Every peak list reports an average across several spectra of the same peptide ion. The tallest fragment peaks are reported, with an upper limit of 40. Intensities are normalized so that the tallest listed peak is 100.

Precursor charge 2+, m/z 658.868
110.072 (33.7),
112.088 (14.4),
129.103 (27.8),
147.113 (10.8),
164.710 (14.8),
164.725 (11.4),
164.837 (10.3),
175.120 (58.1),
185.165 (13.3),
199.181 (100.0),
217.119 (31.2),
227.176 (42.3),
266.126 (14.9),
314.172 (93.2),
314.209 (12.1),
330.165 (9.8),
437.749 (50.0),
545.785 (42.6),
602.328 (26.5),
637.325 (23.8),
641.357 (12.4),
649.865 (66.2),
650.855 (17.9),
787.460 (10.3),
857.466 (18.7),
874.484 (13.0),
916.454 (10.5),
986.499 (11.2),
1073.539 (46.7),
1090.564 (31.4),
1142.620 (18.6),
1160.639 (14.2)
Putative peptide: IISESGTAAGVRR - 99%
Modifications: none; Chemical formula: C54H97N19O19; Calculated mass: 1315.7208 Da; Share of listed intensity explained: 61%; Source protein: Alanine--tRNA ligase (alaS, P00957); Location: 682-694; Order taken from the database: G6-R12
Ions assigned:
110.072 (33.7) ?,
112.088 (14.4) immonium R-NH3,
129.103 (27.8) ?,
147.113 (10.8) ?,
164.710 (14.8) ?,
164.725 (11.4) ?,
164.837 (10.3) ?,
175.120 (58.1) y1,
185.165 (13.3) ?,
199.181 (100.0) a2,
217.119 (31.2) ?,
227.176 (42.3) b2,
266.126 (14.9) ?,
314.172 (93.2) ?,
314.209 (12.1) b3,
330.165 (9.8) internal ISE,
437.749 (50.0) y9^2,
545.785 (42.6) y11^2,
602.328 (26.5) y12^2,
637.325 (23.8) ?,
641.357 (12.4) ?,
649.865 (66.2) precursor-H2O^2,
650.855 (17.9) ?,
787.460 (10.3) y8,
857.466 (18.7) y9-NH3,
874.484 (13.0) y9,
916.454 (10.5) ?,
986.499 (11.2) ?,
1073.539 (46.7) y11-NH3,
1090.564 (31.4) y11,
1142.620 (18.6) b12,
1160.639 (14.2) ?

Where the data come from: Sample origin: Escherichia coli. The spectra were recorded with HCD fragmentation.